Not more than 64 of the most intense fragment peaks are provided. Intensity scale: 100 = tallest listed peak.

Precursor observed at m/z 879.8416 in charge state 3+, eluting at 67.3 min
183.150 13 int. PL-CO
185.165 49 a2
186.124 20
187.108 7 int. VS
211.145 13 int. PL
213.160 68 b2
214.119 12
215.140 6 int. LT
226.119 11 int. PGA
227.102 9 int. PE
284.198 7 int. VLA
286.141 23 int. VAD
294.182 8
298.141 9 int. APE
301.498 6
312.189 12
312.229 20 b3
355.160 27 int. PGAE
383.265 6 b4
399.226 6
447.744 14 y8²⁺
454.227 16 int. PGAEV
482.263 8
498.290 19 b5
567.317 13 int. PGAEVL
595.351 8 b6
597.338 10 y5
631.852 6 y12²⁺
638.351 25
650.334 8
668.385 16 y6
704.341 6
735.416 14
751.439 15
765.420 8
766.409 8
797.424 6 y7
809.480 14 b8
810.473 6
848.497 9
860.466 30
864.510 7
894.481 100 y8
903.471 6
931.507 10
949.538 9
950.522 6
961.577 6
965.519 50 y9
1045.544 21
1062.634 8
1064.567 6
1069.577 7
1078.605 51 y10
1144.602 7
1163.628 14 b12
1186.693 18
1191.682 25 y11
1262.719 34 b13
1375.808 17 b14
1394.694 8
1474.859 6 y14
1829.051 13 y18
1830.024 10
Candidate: LVVADPLTPGAEVLAIIAPEAVSVHR, probability 0.99
PTMs: none; Chemical formula: C120H201N31O35; Monoisotopic mass: 2636.4901 Da; Intensity explained: 68%; Backbone bonds with an ion: 16 of 25; Neutral mass: 2636.503 Da

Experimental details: This one is from Streptomyces peucetius subsp. caesius. The sample was digested using trypsin. Peptides were fragmented with HCD and the spectra were recorded on Q Exactive HF.